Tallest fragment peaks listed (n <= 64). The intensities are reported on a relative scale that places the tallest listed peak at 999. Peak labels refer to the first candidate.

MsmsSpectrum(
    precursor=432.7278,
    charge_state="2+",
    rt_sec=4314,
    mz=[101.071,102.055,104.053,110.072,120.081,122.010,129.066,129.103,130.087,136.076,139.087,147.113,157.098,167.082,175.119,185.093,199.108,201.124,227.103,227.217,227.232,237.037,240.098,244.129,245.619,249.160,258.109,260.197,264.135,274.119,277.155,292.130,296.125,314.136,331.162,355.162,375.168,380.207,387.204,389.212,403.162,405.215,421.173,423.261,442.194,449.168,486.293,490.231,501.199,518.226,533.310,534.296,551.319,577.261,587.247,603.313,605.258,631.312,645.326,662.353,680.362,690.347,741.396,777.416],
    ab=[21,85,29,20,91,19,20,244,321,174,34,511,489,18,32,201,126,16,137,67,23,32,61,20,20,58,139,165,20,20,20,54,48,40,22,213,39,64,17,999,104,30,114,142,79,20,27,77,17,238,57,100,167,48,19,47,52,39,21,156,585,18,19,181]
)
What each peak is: 147.113 [y1] | 260.197 [y2] | 423.261 [y3] | 551.319 [y4] | 680.362 [y5] | 777.416 [y6] | 389.212 [y6^2] | 185.093 [b2] | 314.136 [b3] | 442.194 [b4] | 605.258 [b5] | 129.103 [y1-H2O] | 130.087 [y1-NH3] | 533.310 [y4-H2O] | 534.296 [y4-NH3] | 662.353 [y5-H2O] | 380.207 [y6-H2O^2] | 167.082 [b2-H2O] | 296.125 [b3-H2O] | 587.247 [b5-H2O] | 157.098 [a2] | 577.261 [a5] | 199.108 [int(PE-CO)] | 227.103 [int(PE)] | 240.098 [int(EQ-H2O)] | 249.160 [int(YI-CO)] | 258.109 [int(EQ)] | 264.135 [int(QY-CO)] | 277.155 [int(YI)] | 292.130 [int(QY)] | 355.162 [int(PEQ)] | 403.162 [int(EQY-H2O)] | 405.215 [int(QYI)] | 421.173 [int(EQY)] | 518.226 [int(PEQY)] | 631.312 [int(PEQYI)] | 101.071 [immonium Q] | 102.055 [immonium E] | 136.076 [immonium Y]
Candidates: {"SPEQYIK": "99%"}
Precursor error: +2.5 ppm | Intensity explained: 89% | Species: Danio rerio | Precursor neutral mass: 863.441 Da

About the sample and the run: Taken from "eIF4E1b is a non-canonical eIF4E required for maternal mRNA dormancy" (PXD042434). Material from Danio rerio was analysed. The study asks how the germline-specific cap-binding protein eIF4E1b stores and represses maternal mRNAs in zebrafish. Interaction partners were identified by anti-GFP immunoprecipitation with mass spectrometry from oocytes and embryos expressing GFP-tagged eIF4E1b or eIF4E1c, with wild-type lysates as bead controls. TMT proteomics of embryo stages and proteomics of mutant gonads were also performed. Protease: trypsin. Peptide fragmentation: HCD.